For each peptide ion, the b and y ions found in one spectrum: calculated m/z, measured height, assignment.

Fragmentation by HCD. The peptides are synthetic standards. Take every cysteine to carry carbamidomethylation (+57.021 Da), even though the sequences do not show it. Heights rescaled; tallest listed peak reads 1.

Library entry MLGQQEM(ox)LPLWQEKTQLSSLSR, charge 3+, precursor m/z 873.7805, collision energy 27
#1 (245.1318) 0.208 b2
#2 (262.1510) 0.021 y2
#3 (302.1533) 0.062 b3
#4 (430.2119) 0.083 b4
#5 (462.2671) 0.042 y4
#6 (510.2958) 0.042 y9(2+)
#7 (549.2991) 0.125 y5
#8 (558.2704) 0.042 b5
#9 (574.8171) 0.062 y10(2+)
#10 (638.8464) 0.083 y11(2+)
#11 (662.3832) 0.125 y6
#12 (731.8860) 0.146 y12(2+)
#13 (788.4281) 0.062 y13(2+)
#14 (790.4418) 0.104 y7
#15 (836.9545) 1.000 y14(2+)
#16 (864.9260) 0.104 b14(2+)
#17 (891.4894) 0.250 y8
#18 (893.4965) 0.250 y15(2+)
#19 (947.4325) 0.104 b8
#20 (967.0142) 0.146 y16(2+)
#21 (1019.5844) 0.083 y9
#22 (1031.5355) 0.292 y17(2+)
#23 (1095.5648) 0.229 y18(2+)
#24 (1148.6270) 0.125 y10
#25 (1157.5693) 0.062 b10
#26 (1179.5952) 0.083 b20(2+)
#27 (1188.1049) 0.229 y20(2+)
#28 (1276.6855) 0.104 y11
#29 (1343.6487) 0.042 b11
#30 (1462.7649) 0.062 y12
#31 (1672.9017) 0.146 y14

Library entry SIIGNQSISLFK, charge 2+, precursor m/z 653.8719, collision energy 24
#1 (147.1128) 0.060 y1
#2 (201.1234) 0.490 b2
#3 (294.1812) 0.100 y2
#4 (314.2074) 0.120 b3
#5 (371.2289) 0.040 b4
#6 (407.2653) 0.040 y3
#7 (468.7611) 0.040 y8(2+)
#8 (485.2718) 0.020 b5
#9 (494.2973) 0.170 y4
#10 (497.2718) 0.010 y9(2+)
#11 (553.8138) 1.000 y10(2+)
#12 (607.3813) 0.050 y5
#13 (610.3559) 0.020 y11(2+)
#14 (613.3304) 0.040 b6
#15 (694.4134) 0.170 y6
#16 (700.3624) 0.020 b7
#17 (813.4465) 0.020 b8
#18 (822.4720) 0.100 y7
#19 (936.5149) 0.170 y8
#20 (993.5364) 0.890 y9
#21 (1106.6205) 0.470 y10

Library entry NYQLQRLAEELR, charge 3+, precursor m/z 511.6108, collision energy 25
#1 (175.1190) 0.020 y1
#2 (278.1135) 0.090 b2
#3 (288.2030) 0.020 y2
#4 (402.2116) 0.030 b6(2+)
#5 (406.1721) 0.060 b3
#6 (417.2456) 0.030 y3
#7 (443.7589) 0.070 y7(2+)
#8 (458.7536) 0.010 b7(2+)
#9 (507.7882) 0.170 y8(2+)
#10 (519.2562) 0.020 b4
#11 (546.2882) 0.090 y4
#12 (564.3302) 0.490 y9(2+)
#13 (617.3253) 0.060 y5
#14 (628.3595) 1.000 y10(2+)
#15 (709.8912) 0.120 y11(2+)
#16 (730.4094) 0.020 y6

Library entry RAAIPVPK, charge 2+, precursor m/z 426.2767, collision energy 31
#1 (147.1128) 0.160 y1
#2 (244.1656) 1.000 y2
#3 (255.1634) 0.100 b5(2+)
#4 (299.1826) 0.020 b3
#5 (353.2239) 0.010 b7(2+)
#6 (412.2667) 0.400 b4
#7 (440.2867) 0.010 y4
#8 (509.3195) 0.050 b5
#9 (608.3879) 1.000 b6

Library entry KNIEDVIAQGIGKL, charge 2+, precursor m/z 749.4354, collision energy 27
#1 (132.1019) 0.029 y1
#2 (243.1452) 0.235 b2
#3 (260.1969) 0.323 y2
#4 (317.2183) 1.000 y3
#5 (356.2292) 0.397 b3
#6 (430.3024) 0.132 y4
#7 (442.2478) 0.029 b8(2+)
#8 (485.2718) 0.221 b4
#9 (487.3239) 0.603 y5
#10 (506.2771) 0.029 b9(2+)
#11 (534.7878) 0.147 b10(2+)
#12 (591.3299) 0.029 b11(2+)
#13 (600.2988) 0.338 b5
#14 (615.3824) 0.221 y6
#15 (619.8406) 0.015 b12(2+)
#16 (683.8881) 0.162 b13(2+)
#17 (685.3879) 0.015 y13(2+)
#18 (686.4196) 0.735 y7
#19 (699.3672) 0.397 b6
#20 (799.5036) 0.441 y8
#21 (812.4512) 0.559 b7
#22 (883.4883) 0.279 b8
#23 (898.5720) 0.265 y9
#24 (1011.5469) 0.309 b9
#25 (1013.5990) 0.309 y10
#26 (1068.5684) 0.250 b10
#27 (1142.6416) 0.397 y11
#28 (1181.6525) 0.617 b11
#29 (1238.6740) 0.250 b12
#30 (1255.7256) 0.382 y12
#31 (1369.7686) 0.515 y13

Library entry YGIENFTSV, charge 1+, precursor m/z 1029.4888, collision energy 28
#1 (205.1183) 0.087 y2
#2 (221.0921) 0.185 b2
#3 (306.1660) 0.207 y3
#4 (334.1761) 0.315 b3
#5 (453.2344) 0.130 y4
#6 (463.2187) 0.533 b4
#7 (567.2773) 0.196 y5
#8 (577.2617) 0.565 b5
#9 (696.3199) 0.554 y6
#10 (724.3301) 1.000 b6
#11 (809.4039) 0.033 y7
#12 (825.3777) 0.424 b7
#13 (866.4254) 0.043 y8
#14 (912.4098) 0.185 b8

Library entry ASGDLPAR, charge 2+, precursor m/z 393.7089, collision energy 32
#1 (159.0764) 0.380 b2
#2 (175.1190) 0.340 y1
#3 (228.6501) 0.020 y4(2+)
#4 (246.1561) 0.050 y2
#5 (331.1248) 0.060 b4
#6 (343.2088) 0.960 y3
#7 (456.2929) 1.000 y4
#8 (571.3198) 0.230 y5
#9 (628.3413) 0.830 y6
#10 (715.3734) 0.280 y7

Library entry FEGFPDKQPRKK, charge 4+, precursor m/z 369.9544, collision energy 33
#1 (147.1128) 0.170 y1
#2 (275.2078) 0.070 y2
#3 (277.1183) 0.200 b2
#4 (328.7137) 0.050 y5(2+)
#5 (332.8698) 0.280 y8(3+)
#6 (334.1397) 0.160 b3
#7 (392.7612) 0.330 y6(2+)
#8 (450.2747) 0.270 y7(2+)
#9 (498.8011) 1.000 y8(2+)
#10 (528.3616) 1.000 y4
#11 (572.3353) 0.040 y9(2+)
#12 (600.8460) 0.030 y10(2+)
#13 (656.4202) 0.470 y5
#14 (784.5152) 0.230 y6
#15 (899.5421) 0.230 y7

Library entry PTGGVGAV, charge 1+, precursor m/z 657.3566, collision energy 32
#1 (118.0863) 0.050 y1
#2 (189.1234) 0.040 y2
#3 (199.1077) 0.310 b2
#4 (246.1448) 0.140 y3
#5 (256.1292) 0.230 b3
#6 (313.1506) 1.000 b4
#7 (345.2133) 0.060 y4
#8 (402.2347) 0.020 y5
#9 (412.2191) 0.750 b5
#10 (459.2562) 0.100 y6
#11 (469.2405) 0.170 b6
#12 (540.2776) 0.410 b7
#13 (560.3038) 0.080 y7

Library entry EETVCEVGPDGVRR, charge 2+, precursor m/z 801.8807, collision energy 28
#1 (175.1190) 0.260 y1
#2 (259.0925) 0.060 b2
#3 (428.2434) 0.120 y8(2+)
#4 (459.2086) 0.040 b4
#5 (487.3099) 1.000 y4
#6 (672.8381) 0.520 y12(2+)
#7 (737.3594) 0.290 y13(2+)
#8 (748.2818) 0.080 b6
#9 (847.3502) 0.130 b7
#10 (855.4796) 0.110 y8
#11 (904.3717) 0.090 b8
#12 (1116.4514) 0.190 b10
#13 (1144.5527) 0.050 y10
#14 (1428.6423) 0.090 b13

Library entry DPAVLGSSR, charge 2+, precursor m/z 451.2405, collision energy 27
#1 (175.1190) 0.020 y1
#2 (213.0870) 0.190 b2
#3 (262.1510) 0.010 y2
#4 (284.1241) 0.690 b3
#5 (349.1830) 0.040 y3
#6 (383.1925) 0.270 b4
#7 (393.7271) 0.120 y8(2+)
#8 (406.2045) 0.540 y4
#9 (496.2766) 0.080 b5
#10 (519.2885) 1.000 y5
#11 (618.3569) 0.380 y6
#12 (689.3940) 0.270 y7